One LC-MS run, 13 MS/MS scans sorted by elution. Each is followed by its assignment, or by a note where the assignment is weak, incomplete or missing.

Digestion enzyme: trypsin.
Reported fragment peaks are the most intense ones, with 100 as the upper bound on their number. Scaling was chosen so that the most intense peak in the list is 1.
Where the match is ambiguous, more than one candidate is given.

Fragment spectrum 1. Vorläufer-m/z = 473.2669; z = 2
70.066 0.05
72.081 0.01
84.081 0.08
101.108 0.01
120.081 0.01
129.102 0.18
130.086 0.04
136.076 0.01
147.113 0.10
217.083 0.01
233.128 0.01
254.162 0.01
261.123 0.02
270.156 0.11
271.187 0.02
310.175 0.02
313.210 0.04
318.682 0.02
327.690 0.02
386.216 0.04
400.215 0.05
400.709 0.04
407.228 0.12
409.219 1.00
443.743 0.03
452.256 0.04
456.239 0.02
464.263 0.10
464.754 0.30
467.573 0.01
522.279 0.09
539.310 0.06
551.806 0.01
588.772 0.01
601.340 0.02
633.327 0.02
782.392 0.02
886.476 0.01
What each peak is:
70.066	imm P
84.081	imm K-NH3
101.108	imm K
129.102	y1-H2O
130.086	y1-NH3
136.076	imm Y
147.113	y1
233.128	internal PY-CO
254.162	internal RP
261.123	internal PY
270.156	b4++
310.175	y2
313.210	b2
318.682	b5++
386.216	y6-H2O++
400.215	b6++
407.228	y3
464.263	p-H2O++
464.754	p-NH3++
522.279	b4-NH3
539.310	b4
633.327	y5
782.392	b6-NH3
Assignment: RRPEPYK
Reliability: low, 55%
Next best: something unlisted, low, 45%

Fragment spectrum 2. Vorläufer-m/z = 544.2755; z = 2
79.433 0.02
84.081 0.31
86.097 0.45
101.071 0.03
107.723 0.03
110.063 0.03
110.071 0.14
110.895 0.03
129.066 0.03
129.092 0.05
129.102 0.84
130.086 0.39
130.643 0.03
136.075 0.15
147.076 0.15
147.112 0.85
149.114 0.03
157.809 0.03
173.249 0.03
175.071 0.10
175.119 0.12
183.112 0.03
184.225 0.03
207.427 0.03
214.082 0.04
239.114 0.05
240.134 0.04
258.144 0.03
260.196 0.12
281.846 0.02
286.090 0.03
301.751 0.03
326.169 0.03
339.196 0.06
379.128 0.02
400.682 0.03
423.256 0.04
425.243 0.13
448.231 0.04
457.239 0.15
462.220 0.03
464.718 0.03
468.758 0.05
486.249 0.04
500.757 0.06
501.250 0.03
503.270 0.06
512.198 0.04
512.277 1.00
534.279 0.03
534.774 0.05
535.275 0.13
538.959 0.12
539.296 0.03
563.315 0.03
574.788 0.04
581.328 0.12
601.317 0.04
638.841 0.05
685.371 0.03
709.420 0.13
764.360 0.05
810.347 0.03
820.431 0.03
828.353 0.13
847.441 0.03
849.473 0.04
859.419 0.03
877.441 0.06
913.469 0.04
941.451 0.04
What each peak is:
84.081	imm K-NH3
86.097	imm L/I
129.102	y1-H2O
130.086	y1-NH3
136.075	imm Y
147.076	a2
147.112	y1
175.071	b2
214.082	b3-H2O
260.196	y2
379.128	b4
423.256	y3
425.243	y8-CH4SO++
448.231	y8-H2O++
457.239	y8++
462.220	b9-H2O++
468.758	y9-CH4SO++
500.757	y9++
512.277	p-CH4SO++
535.275	p-H2O++
563.315	y5-H2O
581.328	y5
709.420	y6
764.360	b8-CH4SO
810.347	b8-H2O
828.353	b8
877.441	b9-CH4SO
913.469	y8
Assignment: SSGM[+15.9949]KGTYIK
Reliability: high, 95%
Mods: oxidation on M4
Precursor mass error: -1.4 ppm

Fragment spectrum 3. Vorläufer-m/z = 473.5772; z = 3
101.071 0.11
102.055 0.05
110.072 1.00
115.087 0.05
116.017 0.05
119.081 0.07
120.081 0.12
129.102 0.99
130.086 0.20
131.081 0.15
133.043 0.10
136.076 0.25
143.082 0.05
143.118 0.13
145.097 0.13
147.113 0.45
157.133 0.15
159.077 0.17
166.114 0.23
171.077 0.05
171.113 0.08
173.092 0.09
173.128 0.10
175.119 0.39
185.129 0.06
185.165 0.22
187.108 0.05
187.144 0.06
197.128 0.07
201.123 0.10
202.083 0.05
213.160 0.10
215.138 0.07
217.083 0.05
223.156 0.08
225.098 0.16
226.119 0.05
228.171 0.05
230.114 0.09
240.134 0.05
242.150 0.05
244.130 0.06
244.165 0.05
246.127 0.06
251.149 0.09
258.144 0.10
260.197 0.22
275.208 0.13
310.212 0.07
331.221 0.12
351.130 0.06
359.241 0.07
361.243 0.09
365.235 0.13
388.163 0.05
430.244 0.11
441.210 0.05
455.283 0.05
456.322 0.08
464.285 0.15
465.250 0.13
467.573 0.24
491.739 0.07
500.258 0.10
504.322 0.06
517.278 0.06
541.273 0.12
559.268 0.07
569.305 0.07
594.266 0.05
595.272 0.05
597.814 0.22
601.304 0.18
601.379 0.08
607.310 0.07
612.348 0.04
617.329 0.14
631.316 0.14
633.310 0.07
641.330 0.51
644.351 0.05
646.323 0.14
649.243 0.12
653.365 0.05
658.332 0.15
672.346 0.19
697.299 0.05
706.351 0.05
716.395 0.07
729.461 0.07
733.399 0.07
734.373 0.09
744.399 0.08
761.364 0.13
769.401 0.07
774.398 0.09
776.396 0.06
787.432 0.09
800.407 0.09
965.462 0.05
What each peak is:
110.072	imm H
136.076	imm Y
166.114	y2++
175.119	y1
225.098	b2
331.221	y2
441.210	y7++
467.573	p-H2O+++
491.739	y8++
541.273	y9++
597.814	y10++
641.330	y11++
Assignment: HSLVTSAYNDRR
Reliability: high, 85%
Next best: something unlisted, very low, 15%
Mods: none
Precursor mass error: +2.5 ppm

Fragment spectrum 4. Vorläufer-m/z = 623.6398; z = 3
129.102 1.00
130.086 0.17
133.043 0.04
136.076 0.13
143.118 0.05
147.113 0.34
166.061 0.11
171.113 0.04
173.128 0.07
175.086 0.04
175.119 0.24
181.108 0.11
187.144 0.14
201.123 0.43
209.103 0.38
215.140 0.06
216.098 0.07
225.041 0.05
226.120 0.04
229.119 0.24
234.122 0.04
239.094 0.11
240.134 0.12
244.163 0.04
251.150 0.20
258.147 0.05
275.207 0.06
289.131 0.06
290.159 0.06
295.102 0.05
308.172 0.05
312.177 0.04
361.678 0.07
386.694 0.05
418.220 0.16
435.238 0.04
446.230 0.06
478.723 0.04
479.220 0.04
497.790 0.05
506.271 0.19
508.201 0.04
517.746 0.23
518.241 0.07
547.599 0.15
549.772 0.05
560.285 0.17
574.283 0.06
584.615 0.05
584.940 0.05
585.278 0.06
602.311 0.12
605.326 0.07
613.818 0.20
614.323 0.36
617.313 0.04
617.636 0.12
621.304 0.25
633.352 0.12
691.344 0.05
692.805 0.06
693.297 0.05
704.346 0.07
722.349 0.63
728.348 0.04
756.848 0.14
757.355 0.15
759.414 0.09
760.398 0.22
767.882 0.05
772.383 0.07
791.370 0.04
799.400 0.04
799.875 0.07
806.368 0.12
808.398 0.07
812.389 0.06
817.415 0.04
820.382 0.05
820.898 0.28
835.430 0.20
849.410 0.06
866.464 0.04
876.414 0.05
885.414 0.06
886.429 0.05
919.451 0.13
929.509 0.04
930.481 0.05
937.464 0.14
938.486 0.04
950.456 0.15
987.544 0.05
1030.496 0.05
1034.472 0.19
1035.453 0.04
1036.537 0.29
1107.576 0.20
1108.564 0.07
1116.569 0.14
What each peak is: none
Assignment: none found

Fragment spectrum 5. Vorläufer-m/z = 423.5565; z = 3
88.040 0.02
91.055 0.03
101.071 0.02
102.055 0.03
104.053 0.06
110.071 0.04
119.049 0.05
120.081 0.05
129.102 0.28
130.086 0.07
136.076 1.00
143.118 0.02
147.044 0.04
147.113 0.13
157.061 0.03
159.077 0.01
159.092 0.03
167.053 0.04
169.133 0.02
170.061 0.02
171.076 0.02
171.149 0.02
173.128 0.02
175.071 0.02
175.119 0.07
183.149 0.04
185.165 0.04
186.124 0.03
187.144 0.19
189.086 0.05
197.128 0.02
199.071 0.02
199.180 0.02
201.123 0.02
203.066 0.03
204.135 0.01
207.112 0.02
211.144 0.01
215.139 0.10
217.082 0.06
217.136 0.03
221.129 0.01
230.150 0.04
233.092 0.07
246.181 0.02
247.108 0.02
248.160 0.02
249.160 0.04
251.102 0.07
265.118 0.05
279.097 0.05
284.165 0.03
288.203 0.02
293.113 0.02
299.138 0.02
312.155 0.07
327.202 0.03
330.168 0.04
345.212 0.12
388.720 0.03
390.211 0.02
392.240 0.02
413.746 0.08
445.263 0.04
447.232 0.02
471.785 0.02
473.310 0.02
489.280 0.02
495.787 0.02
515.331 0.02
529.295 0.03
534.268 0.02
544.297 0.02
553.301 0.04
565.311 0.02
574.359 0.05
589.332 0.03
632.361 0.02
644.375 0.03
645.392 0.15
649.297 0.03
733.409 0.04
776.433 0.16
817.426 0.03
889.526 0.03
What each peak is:
88.040	imm D
129.102	y1-H2O
130.086	y1-NH3
136.076	imm Y
147.113	y1
159.092	imm W
186.124	y2-H2O
189.086	a2
199.071	b2-H2O
204.135	y2
217.082	b2
388.720	y7++
445.263	y8++
776.433	y7
889.526	y8
Assignment: TDYIVSWLSGK
Reliability: low, 40%
Next best: something unlisted, low, 60%

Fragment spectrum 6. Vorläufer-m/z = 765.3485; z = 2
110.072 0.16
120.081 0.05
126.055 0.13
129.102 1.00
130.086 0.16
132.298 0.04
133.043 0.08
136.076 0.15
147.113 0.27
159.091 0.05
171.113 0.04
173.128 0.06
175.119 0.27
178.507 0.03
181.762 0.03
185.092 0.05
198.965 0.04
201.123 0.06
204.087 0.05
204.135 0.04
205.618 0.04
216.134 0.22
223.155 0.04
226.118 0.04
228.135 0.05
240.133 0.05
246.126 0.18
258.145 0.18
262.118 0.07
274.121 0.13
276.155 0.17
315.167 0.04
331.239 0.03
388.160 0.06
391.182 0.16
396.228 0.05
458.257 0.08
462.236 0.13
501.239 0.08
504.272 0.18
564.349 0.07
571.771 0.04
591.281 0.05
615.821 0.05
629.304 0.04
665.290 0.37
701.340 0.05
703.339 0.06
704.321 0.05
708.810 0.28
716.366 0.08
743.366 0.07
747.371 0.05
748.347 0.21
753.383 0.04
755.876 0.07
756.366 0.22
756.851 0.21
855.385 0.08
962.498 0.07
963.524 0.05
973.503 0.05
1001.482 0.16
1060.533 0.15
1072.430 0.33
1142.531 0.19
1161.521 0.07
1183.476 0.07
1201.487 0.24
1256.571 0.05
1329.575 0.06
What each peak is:
129.102	y1-H2O
130.086	y1-NH3
133.043	imm C(cam)
136.076	imm Y
147.113	y1
159.091	imm W
173.128	a2
201.123	b2
258.145	y2-H2O
276.155	y2
315.167	internal KEG
458.257	b4
462.236	y3
591.281	y4
665.290	y10++
708.810	y11++
756.851	p-NH3++
855.385	y6
1072.430	y8
1183.476	y9-H2O
1201.487	y9
1329.575	y10
Assignment: LSKEGC[+57.0215]TYEWEK
Reliability: very high, 99%
Mods: carbamidomethylation on C6
Precursor mass error: -2.8 ppm

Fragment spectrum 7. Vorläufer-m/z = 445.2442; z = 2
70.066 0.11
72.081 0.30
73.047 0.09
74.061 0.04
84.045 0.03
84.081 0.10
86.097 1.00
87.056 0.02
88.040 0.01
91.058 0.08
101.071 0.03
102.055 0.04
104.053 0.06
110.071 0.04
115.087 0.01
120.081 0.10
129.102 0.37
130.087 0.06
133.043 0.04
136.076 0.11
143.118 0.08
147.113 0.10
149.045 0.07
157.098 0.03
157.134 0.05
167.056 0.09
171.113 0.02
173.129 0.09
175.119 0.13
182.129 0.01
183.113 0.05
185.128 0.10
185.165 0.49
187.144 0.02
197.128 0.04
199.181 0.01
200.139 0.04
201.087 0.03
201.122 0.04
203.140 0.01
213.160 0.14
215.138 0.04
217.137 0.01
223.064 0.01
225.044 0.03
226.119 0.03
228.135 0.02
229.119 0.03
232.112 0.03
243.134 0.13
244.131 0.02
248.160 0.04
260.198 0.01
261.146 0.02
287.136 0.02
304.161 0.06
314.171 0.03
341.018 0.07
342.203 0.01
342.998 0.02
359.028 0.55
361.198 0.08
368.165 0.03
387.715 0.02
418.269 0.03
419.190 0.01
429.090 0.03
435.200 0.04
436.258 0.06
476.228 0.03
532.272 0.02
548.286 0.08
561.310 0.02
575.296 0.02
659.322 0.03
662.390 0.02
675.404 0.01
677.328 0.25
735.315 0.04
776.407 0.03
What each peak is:
72.081	imm V
84.045	imm E-H2O
86.097	imm L/I
102.055	imm E
104.053	imm M
175.119	y1
185.165	a2
201.122	internal VE-CO
213.160	b2
215.138	internal EI-CO
229.119	internal VE
243.134	internal EI
287.136	y2-NH3
304.161	y2
342.203	b3
435.200	y3
548.286	y4
659.322	y5-H2O
677.328	y5
Assignment: LVEIMER
Reliability: high, 85%
Next best: something unlisted, very low, 15%
Mods: none
Precursor mass error: -0.0 ppm

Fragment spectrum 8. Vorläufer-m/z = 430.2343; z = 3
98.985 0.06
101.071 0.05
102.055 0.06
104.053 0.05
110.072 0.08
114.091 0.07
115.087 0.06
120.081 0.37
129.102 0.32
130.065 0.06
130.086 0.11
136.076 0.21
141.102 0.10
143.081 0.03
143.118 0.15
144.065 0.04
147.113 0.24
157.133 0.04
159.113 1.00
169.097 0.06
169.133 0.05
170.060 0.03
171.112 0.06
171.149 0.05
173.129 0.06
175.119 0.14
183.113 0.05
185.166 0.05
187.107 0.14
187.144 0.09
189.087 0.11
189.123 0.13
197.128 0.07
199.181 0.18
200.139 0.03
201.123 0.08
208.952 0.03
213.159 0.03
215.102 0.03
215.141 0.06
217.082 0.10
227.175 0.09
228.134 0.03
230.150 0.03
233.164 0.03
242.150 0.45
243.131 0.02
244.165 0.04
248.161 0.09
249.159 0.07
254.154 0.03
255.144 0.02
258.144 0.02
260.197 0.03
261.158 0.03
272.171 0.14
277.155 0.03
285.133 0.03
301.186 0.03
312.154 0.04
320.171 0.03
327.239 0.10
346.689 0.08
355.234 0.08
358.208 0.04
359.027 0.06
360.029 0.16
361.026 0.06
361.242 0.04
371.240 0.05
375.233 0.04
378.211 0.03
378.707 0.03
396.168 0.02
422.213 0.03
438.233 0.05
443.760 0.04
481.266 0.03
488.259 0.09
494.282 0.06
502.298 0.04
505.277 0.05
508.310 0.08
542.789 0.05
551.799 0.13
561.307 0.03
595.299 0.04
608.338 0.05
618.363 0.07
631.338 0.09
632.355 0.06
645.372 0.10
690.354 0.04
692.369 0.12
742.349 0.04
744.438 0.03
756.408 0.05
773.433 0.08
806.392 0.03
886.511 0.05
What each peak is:
101.071	imm Q
110.072	imm H
120.081	imm F
129.102	y1-H2O
130.086	y1-NH3
147.113	y1
159.113	a2
169.097	b2-H2O
187.107	b2
230.150	y2-H2O
248.161	y2
361.242	y3
378.211	y6-H2O++
378.707	y6-NH3++
443.760	y7++
494.282	y8++
508.310	y4
542.789	y9-H2O++
551.799	y9++
645.372	y5
756.408	y6-NH3
773.433	y6
886.511	y7
Assignment: SVDTIQHFLTK
Reliability: very high, 99%
Mods: none
Precursor mass error: -1.0 ppm

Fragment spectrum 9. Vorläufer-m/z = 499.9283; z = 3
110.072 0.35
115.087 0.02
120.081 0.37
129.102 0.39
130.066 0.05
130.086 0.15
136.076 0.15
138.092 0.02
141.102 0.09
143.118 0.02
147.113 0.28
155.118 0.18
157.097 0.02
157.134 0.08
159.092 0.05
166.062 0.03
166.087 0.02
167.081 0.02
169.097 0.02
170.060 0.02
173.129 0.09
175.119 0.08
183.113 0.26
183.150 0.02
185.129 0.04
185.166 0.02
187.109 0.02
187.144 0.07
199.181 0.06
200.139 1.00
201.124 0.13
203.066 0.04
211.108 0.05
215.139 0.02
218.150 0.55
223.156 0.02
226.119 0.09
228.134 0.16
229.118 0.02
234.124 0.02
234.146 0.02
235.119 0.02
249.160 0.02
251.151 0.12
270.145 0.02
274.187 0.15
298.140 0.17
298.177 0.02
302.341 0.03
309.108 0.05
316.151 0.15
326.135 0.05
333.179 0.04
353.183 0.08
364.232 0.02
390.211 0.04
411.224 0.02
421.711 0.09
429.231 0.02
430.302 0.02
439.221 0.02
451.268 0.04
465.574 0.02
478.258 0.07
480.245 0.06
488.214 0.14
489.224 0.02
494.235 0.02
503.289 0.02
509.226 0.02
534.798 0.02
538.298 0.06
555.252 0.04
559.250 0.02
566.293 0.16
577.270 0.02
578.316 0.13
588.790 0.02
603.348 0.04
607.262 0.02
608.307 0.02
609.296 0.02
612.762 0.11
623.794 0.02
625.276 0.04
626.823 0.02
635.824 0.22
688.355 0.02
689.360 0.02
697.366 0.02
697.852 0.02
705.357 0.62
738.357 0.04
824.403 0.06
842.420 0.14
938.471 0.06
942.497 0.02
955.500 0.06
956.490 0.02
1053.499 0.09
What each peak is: none
Assignment: not identified

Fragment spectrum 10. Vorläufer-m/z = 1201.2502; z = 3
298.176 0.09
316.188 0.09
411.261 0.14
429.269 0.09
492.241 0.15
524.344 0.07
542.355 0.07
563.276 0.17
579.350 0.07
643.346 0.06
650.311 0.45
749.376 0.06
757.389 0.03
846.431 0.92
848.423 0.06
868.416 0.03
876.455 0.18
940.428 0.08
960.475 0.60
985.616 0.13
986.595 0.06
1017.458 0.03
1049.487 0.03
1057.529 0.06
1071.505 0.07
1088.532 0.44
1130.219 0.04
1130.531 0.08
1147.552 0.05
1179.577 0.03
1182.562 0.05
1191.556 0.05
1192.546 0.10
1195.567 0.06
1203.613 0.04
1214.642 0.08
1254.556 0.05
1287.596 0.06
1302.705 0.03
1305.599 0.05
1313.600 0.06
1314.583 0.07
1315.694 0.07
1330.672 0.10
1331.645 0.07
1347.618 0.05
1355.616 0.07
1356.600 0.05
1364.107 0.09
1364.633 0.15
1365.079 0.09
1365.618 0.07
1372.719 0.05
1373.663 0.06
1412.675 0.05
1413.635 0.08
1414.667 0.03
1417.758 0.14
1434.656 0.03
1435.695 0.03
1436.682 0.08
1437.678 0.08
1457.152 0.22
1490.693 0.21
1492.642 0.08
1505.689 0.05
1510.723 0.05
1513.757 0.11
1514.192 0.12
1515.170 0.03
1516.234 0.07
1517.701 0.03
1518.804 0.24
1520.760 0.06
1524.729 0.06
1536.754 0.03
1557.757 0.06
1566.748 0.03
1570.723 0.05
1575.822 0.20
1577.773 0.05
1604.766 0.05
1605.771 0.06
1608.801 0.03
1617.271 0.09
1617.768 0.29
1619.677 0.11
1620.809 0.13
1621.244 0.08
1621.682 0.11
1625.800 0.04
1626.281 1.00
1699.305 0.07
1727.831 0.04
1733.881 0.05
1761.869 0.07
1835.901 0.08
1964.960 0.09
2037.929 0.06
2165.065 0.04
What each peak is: none
Assignment: not identified

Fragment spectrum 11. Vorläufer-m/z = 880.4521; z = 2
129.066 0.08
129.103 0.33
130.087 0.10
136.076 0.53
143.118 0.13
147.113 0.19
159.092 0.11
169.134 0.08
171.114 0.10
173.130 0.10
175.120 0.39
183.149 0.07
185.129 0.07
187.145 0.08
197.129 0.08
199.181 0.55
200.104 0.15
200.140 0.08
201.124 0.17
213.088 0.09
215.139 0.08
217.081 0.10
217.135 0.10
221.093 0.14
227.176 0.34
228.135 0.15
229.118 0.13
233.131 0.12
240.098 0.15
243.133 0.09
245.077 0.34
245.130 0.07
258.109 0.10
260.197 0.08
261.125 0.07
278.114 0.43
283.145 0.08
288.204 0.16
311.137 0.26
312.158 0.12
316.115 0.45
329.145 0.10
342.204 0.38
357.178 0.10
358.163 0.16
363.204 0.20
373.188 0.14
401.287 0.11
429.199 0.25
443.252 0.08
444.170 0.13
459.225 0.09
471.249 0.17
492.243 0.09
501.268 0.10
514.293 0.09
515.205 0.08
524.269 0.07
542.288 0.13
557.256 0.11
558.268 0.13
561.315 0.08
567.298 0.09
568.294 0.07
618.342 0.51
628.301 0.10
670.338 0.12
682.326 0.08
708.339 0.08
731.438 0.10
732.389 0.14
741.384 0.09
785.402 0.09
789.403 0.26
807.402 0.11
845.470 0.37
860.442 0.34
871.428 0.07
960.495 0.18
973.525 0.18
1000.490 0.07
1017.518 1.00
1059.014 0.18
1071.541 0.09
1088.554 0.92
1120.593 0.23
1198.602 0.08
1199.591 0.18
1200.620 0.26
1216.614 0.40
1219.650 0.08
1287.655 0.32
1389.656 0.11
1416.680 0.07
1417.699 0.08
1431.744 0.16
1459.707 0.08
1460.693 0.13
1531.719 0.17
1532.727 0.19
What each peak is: none
Assignment: not identified

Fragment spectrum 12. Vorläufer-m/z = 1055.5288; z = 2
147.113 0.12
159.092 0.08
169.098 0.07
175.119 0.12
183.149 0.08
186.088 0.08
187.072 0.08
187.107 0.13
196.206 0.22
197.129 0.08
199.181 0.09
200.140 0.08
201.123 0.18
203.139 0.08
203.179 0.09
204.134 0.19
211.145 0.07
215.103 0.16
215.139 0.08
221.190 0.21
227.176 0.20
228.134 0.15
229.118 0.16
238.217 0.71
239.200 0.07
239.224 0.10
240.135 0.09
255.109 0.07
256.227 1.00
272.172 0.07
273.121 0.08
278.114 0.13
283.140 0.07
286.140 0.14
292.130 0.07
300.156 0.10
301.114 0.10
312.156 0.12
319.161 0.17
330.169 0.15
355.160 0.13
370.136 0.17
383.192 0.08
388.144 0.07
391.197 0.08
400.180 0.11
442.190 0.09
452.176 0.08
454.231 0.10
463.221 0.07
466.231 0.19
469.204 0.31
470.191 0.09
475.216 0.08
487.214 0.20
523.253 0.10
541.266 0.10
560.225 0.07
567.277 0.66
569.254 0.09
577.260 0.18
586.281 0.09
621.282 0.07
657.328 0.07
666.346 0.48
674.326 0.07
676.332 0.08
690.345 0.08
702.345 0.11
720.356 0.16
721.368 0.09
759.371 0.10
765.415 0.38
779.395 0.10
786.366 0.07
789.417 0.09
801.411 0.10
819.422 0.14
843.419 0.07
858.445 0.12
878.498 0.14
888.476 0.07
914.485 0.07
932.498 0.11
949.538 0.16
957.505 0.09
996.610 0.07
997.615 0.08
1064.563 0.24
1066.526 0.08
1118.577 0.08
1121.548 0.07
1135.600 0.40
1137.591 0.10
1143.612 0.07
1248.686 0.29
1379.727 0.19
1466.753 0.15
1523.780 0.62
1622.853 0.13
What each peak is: none
Assignment: not identified

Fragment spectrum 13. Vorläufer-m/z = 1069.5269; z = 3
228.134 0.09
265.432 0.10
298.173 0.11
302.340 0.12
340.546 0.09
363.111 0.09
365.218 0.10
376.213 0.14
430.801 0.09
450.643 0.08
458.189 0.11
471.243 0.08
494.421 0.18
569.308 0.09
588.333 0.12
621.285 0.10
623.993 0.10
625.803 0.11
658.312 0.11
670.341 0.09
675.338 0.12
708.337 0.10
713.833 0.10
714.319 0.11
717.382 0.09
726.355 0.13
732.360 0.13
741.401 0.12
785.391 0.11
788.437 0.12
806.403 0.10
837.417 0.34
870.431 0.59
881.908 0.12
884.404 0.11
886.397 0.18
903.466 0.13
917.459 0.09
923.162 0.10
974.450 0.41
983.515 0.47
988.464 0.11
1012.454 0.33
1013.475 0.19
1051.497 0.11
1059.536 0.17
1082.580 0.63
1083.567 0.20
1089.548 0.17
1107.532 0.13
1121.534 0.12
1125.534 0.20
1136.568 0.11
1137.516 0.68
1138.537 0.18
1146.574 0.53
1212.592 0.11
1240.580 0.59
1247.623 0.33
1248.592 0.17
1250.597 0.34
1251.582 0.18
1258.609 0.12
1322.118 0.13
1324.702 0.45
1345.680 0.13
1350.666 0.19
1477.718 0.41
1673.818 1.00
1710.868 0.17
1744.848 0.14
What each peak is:
365.218	y3
569.308	y5
658.312	b6
670.341	y6
713.833	b12++
741.401	y7
870.431	y8
884.404	b8
983.515	y9
1012.454	b9
1082.580	y10
1089.548	y20-NH3++
1107.532	b10-H2O
1125.534	b10
1240.580	b11
1324.702	y12
Assignment: VSAERDPEQIDWANDGVEIVLEATGFFAK
Reliability: high, 90%
Mods: none
Precursor mass error: +0.7 ppm